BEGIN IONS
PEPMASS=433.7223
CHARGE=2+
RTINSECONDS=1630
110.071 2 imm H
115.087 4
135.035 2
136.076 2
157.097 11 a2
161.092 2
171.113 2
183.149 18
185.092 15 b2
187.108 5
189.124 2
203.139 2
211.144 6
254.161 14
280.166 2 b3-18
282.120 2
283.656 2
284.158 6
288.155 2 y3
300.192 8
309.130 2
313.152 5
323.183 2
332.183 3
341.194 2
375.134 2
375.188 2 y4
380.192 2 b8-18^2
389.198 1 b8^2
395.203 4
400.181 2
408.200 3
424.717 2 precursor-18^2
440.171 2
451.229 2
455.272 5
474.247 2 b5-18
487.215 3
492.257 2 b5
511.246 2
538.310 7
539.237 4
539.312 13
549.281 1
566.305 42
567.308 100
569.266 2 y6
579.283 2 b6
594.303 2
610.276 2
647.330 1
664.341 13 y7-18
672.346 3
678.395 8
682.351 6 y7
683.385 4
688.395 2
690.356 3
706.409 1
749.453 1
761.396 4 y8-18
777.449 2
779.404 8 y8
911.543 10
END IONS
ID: SPLGHSPTA
Reliability: 99%
Chemical formula: C37H59N11O13
Calculated mass: 865.4294 Da
Mass error: +0.8 ppm
Explained intensity: 20%
Cleavages seen: 6 of 8
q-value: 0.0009
From protein: Protein Wiz (WIZ, O95785)
Residues: 1146-1154
Stretches of unproven order: G4-H5, P7-T8

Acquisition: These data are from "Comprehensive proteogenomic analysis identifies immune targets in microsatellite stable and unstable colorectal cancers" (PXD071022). Source organism: Homo sapiens. Sample conditions: material: primary tumor tissue (large intestine); clinical group: mucinous adenocarcinoma; extract: HLA class I peptides (W6/32 immunoprecipitation). Proteolytic digestion was not part of the sample preparation. Spectra were acquired on Orbitrap Ascend.